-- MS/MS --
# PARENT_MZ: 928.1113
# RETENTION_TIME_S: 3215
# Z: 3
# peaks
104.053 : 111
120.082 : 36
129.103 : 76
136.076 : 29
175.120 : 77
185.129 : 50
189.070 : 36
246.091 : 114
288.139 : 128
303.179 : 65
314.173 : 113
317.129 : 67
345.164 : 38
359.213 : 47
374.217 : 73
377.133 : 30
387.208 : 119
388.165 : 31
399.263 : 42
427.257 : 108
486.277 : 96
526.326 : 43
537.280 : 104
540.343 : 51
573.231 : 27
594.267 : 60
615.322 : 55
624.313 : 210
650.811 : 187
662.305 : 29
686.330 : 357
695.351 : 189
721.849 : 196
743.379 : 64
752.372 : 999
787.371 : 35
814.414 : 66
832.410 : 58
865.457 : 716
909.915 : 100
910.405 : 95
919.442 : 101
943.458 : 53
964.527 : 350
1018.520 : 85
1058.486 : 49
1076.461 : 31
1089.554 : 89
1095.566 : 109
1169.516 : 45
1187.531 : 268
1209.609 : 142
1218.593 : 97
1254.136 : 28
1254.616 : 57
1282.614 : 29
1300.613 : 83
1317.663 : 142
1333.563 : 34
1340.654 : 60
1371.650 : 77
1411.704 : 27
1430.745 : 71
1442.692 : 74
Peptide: MGVVVEQAEDEIAAMNMVLGASYAGAR, probability 90%
Modifications: none | Formula: C117H192N32O40S3 | Calculated monoisotopic mass: 2781.3136 Da | Bonds covered: 24 of 26 | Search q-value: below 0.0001 | From protein: Pyruvate ferredoxin oxidoreductase, alpha subunit (porA, Q72BR5) | Species: Nitratidesulfovibrio vulgaris | Neutral mass: 2781.312 Da
Fragment ions: 104.053 imm(M); 136.076 imm(Y); 175.120 y1; 189.070 b2; 246.091 internal MN; 288.139 b3; 303.179 y3; 317.129 internal AMN; 359.213 a4; 374.217 y4; 377.133 internal MNM; 387.208 b4; 388.165 internal AAMN; 486.277 b5; 537.280 y5; 615.322 b6; 624.313 y6; 695.351 y7; 743.379 b7; 752.372 y8; 814.414 b8; 865.457 y9; 943.458 b9; 964.527 y10; 1058.486 b10; 1095.566 y11; 1169.516 b11-H2O; 1187.531 b11; 1209.609 y12; 1282.614 b12-H2O; 1300.613 b12; 1340.654 y13; 1371.650 b13; 1442.692 b14
Probable co-eluting peptide: LAEIIVEAVSAVVDDEGK [z=2] - 185.129 b2; 314.173 b3; 427.257 b4; 540.343 b5; 662.305 y6; 832.410 y8; 919.442 y9; 1089.554 y11; 1218.593 y12; 1317.663 y13; 1430.745 y14

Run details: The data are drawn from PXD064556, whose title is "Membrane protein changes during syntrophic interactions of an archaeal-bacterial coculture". The study covers Nitratidesulfovibrio vulgaris str. Hildenborough and Methanococcus maripaludis S2. Stationary-phase cells pelleted, washed, sonicated in Tris; 100 µg protein reduced, alkylated and trypsin-digested by protein aggregation capture; peptides analysed by EASY nanoLC1000 with Orbitrap Exploris 480 MS/MS, label-free. Peptides were produced with trypsin as the protease. Instrument: Orbitrap Exploris 480, HCD.